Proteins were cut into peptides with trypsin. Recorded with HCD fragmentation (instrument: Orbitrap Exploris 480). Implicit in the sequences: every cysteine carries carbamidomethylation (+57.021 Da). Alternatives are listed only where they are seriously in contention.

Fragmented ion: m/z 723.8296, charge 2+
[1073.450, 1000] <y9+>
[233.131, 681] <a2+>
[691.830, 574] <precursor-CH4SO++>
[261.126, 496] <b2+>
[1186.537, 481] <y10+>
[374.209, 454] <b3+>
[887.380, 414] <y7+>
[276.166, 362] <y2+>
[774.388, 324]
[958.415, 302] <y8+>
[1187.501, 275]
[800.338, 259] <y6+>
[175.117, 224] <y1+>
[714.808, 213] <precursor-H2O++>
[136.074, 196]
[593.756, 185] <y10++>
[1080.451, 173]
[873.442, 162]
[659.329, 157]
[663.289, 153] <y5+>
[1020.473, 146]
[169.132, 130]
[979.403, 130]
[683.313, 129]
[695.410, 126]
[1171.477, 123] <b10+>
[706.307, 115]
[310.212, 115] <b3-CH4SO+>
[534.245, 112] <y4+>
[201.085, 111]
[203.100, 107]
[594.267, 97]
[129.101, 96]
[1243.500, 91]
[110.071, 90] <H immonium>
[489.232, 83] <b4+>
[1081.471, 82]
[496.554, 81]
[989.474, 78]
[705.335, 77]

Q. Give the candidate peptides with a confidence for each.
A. M(+15.99)LIDASHEEETR (high, 99%)

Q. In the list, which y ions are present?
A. y1, y2, y4, y5, y6, y7, y8, y9 and y10.

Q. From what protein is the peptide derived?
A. Ribonuclease E (rne, Q1MIH4, Rhizobium johnstonii), residues 5 to 16 (other genes whose proteins hold it: 2).

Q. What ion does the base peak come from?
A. m/z 1073.450 is y9+: the last 9 residues (DASHEEETR), charge 1+.

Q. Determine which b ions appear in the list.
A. b2, b3, b4 and b10.